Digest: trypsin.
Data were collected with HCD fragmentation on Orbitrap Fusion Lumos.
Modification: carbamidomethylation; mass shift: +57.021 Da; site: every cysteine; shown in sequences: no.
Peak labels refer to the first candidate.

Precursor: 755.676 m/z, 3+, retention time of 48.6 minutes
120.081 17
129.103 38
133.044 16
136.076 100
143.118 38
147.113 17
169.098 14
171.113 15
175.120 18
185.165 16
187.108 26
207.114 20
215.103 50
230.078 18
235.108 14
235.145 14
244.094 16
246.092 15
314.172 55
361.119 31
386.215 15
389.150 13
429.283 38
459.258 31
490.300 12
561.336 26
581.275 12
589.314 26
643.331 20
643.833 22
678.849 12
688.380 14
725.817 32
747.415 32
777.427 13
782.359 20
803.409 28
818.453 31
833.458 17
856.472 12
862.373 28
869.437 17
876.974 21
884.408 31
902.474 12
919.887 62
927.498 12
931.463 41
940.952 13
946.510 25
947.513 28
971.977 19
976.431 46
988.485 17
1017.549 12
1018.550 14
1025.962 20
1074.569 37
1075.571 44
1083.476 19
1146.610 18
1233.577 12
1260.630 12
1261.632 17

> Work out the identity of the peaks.
147.113 y1+ +K | 429.283 y4+ +PGK | 589.314 y5+ +C | 688.380 y6+ +V | 803.409 y7+ +D | 902.474 y8+ +V | 1233.577 y11+ +GNC | 725.817 y13++ +GC | 782.359 y14++ +L | 862.373 y15++ +C | 919.887 y16++ +D | 976.431 y17++ +L | 1025.962 y18++ +V | 1083.476 y19++ +D | 215.103 b2+ +VD | 314.172 b3+ +V | 129.103 y1-H2O+ | 187.108 a2+ | 389.150 internal LDC | 133.044 imm(C(cam))

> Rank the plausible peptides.
1. VDVLDCLGCGNCVDVCPGKK	99%

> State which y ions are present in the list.
y1, y4, y5, y6, y7, y8, y11, y13, y14, y15, y16, y17, y18 and y19.

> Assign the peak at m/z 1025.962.
Assignment for m/z 1025.962: y18++, i.e. the last 18 residues (VLDCLGCGNCVDVCPGKK), charge 2+.

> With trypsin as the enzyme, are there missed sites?
It contains 1, located after K19.

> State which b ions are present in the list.
b2 and b3.